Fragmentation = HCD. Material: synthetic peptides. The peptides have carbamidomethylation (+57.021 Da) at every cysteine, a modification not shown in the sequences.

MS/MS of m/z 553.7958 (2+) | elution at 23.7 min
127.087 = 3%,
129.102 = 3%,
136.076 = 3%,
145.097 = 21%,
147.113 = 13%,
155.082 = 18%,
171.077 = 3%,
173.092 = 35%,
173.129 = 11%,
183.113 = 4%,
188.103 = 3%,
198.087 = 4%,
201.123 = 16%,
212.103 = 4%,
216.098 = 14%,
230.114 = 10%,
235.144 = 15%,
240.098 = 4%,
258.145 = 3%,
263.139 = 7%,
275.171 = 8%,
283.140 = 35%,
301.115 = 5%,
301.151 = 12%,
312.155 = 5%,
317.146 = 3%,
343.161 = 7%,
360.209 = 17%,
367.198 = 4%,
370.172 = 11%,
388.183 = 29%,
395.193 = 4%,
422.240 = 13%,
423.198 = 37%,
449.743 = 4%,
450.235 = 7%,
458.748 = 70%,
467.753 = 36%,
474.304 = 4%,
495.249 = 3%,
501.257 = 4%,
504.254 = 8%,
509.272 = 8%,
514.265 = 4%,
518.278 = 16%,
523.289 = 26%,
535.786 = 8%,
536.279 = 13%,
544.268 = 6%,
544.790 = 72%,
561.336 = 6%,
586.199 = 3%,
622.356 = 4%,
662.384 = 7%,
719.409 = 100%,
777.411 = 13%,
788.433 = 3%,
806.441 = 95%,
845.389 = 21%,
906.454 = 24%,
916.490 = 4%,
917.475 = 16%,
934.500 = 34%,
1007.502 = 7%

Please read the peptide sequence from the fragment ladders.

With m/z 553.7958 and charge 2+, the precursor has a neutral mass of 1105.577 Da.

y ions, from the C-terminus, starting at water plus a proton (19.018):
y1 147.113: +128.095 = K
y2 275.171: +128.058 = Q
y3 422.240: +147.069 = F
y4 523.289: +101.049 = T
y5 622.356: +99.067 = V
y6 719.409: +97.053 = P
y7 806.441: +87.032 = S
y8 934.500: +128.059 = Q
From the last y ion to the intact peptide (MH+): 172.08 = a gap (could be A + T, in either order)

Take a proton (1.007) as the start and read the b series from the N-terminus:
b2 173.092: +172.085 = a gap (could be A + T, in either order)
b3 301.151: +128.059 = Q
b4 388.183: +87.032 = S

Combined: (172.085 Da)QSPVTFQK. These steps give only the mass of each gap.

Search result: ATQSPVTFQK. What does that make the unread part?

172.085: AT, 172.085 by calculation
Its calculated mass is 1105.577 Da, and the precursor gives 1105.577.

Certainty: firm, 99%
Assigned peaks:
- y1-H2O, 129.102
- a2, 145.097
- y1, 147.113
- b2-H2O, 155.082
- b2, 173.092
- internal QS-CO, 188.103
- internal QS-H2O, 198.087
- internal TQ-H2O, 212.103
- internal QS, 216.098
- internal TQ, 230.114
- y2-NH3, 258.145
- y2, 275.171
- b3-H2O, 283.140
- b3, 301.151
- internal TQS, 317.146
- y6^2+, 360.209
- b4-H2O, 370.172
- b4, 388.183
- y3, 422.240
- y8-H2O^2+, 458.748
- y8^2+, 467.753
- y9-H2O^2+, 509.272
- y9^2+, 518.278
- y4, 523.289
- precursor-H2O^2+, 544.790
- y5, 622.356
- y6, 719.409
- y7-H2O, 788.433
- y7, 806.441
- y8-H2O, 916.490
- y8-NH3, 917.475
- y8, 934.500
Looks chimeric with: VTEDTSSVLR, 2+, precursor 553.79. Ions: b2 201.123, y4 474.304, y5 561.336, y6 662.384, y7 777.411, y8 906.454, y9 1007.502